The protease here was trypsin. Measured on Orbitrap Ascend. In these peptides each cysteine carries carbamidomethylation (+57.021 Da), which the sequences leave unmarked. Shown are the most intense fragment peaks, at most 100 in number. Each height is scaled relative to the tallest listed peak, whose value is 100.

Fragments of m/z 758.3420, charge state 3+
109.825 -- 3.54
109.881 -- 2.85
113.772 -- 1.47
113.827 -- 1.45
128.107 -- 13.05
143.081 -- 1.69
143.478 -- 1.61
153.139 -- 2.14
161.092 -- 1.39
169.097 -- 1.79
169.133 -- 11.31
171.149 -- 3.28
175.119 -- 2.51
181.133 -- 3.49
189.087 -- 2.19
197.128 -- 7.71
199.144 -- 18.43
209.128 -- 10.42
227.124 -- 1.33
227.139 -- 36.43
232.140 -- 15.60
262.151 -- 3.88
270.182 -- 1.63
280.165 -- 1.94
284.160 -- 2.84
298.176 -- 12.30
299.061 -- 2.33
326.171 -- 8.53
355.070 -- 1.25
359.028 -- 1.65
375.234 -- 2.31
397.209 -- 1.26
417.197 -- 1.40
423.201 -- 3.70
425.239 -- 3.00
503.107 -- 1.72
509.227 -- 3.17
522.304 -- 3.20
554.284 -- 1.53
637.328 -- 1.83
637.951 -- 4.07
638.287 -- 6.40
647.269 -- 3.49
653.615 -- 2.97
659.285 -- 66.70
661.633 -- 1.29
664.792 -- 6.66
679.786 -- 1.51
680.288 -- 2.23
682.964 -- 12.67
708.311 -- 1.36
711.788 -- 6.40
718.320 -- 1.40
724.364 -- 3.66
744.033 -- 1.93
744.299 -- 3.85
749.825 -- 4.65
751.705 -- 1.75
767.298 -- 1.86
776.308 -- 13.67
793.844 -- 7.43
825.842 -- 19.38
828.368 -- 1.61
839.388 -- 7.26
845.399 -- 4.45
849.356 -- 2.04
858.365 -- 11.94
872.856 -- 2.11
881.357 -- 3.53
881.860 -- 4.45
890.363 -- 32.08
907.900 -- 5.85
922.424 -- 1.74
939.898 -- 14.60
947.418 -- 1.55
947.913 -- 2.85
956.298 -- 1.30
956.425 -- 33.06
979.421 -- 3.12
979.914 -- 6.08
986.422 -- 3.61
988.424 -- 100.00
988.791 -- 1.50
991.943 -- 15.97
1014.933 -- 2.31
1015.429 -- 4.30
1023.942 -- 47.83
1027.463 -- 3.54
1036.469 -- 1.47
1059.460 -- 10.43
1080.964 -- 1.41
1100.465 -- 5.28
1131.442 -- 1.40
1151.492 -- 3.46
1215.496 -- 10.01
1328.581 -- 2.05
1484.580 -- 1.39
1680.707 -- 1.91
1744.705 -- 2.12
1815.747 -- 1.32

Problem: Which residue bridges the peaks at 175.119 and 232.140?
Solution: The interval measures 57.021 and matches glycine (G), residue mass 57.021.

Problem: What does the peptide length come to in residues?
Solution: Residues: 20.

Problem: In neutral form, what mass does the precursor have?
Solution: Evaluating 3 × (m/z − 1.00728) gives 2272.004 Da.

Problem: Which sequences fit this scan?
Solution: [Acetyl]-LAAPVEVEEM[Oxidation]EGDNNRNDGR
Chance of being right: 85%

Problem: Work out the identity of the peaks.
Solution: 128.107 [a1] | 143.081 [int(AA)] | 169.097 [int(AP)] | 169.133 [int(PV-28)] | 175.119 [y1] | 197.128 [int(PV)] | 199.144 [a2] | 209.128 [b2-18] | 227.139 [b2] | 232.140 [y2] | 270.182 [a3] | 280.165 [b3-18] | 298.176 [b3] | 326.171 [int(PVE)] | 397.209 [int(APVE)] | 423.201 [y7(2+)] | 425.239 [int(PVEV)] | 509.227 [y9(2+)] | 554.284 [int(PVEVE)] | 647.269 [y11(2+)] | 659.285 [y17(3+)] | 679.786 [y12-64(2+)] | 680.288 [y12-64(2+)+i] | 682.964 [y18(3+)] | 711.788 [y12(2+)] | 767.298 [y13-18(2+)] | 776.308 [y13(2+)] | 793.844 [y14-64(2+)] | 825.842 [y14(2+)] | 828.368 [y7-17] | 845.399 [y7] | 858.365 [y15-64(2+)] | 881.357 [y15-18(2+)] | 881.860 [y15-18(2+)+i] | 890.363 [y15(2+)] | 907.900 [y16-64(2+)] | 939.898 [y16(2+)] | 956.425 [y17-64(2+)] | 979.421 [y17-18(2+)] | 979.914 [y17-17(2+)] | 988.424 [y17(2+)] | 991.943 [y18-64(2+)] | 1014.933 [y18-18(2+)] | 1015.429 [y18-17(2+)] | 1023.942 [y18(2+)] | 1027.463 [y19-64(2+)] | 1059.460 [y19(2+)]